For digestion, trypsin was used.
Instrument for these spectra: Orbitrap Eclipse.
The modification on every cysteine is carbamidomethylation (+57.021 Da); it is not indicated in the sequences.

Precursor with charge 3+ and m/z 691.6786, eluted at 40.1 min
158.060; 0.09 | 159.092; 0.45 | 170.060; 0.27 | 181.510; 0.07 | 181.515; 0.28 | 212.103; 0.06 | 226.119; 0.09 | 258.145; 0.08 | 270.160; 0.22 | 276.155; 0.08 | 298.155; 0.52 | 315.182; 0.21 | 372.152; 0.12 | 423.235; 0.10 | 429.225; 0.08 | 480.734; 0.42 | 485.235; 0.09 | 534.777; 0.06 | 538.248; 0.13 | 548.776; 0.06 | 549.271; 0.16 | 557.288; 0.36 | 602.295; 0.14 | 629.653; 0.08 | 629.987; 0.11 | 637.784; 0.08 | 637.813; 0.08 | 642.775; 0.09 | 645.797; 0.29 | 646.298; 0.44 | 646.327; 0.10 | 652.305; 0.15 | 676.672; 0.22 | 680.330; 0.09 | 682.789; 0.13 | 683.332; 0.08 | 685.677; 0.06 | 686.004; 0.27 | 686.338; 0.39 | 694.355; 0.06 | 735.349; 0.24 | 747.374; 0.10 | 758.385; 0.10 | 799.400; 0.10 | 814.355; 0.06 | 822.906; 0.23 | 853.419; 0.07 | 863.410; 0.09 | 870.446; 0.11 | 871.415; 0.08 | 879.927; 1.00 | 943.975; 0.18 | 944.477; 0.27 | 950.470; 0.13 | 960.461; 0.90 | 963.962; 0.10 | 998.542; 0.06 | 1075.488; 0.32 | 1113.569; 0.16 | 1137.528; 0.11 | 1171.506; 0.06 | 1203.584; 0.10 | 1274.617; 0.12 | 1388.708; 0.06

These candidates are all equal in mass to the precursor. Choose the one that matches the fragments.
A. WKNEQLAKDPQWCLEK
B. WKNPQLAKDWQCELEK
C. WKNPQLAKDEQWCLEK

Option: A; peptide: WKNEQLAKDPQWCLEK. A count of matched b and y ions gives 24 for A, 7 for B and 10 for C.

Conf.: 99%
Identified fragments: imm. W (159.092), internal PQ (226.119), y2-H2O (258.145), y2 (276.155), b2-NH3 (298.155), b2 (315.182), internal NEQ (372.152), b3 (429.225), y7++ (480.734), internal NEQL (485.235), y8++ (538.248), b9-NH3++ (548.776), y4 (549.271), b9++ (557.288), y9++ (602.295), y15+++ (629.653), y15+++ M+1 (629.987), y10++ (637.813), parent-H2O+++ (685.677), parent-NH3+++ (686.004), parent-NH3+++ M+1 (686.338), y11++ (694.355), y5 (735.349), y12++ (758.385), internal PQWCLE (814.355), y13++ (822.906), b7-NH3 (853.419), y6 (863.410), b7 (870.446), y14-NH3++ (871.415), y14++ (879.927), y15++ (943.975), y15++ M+1 (944.477), y7 (960.461), b15++ (963.962), b8 (998.542), y8 (1075.488), b9 (1113.569), y9 (1203.584), y10 (1274.617)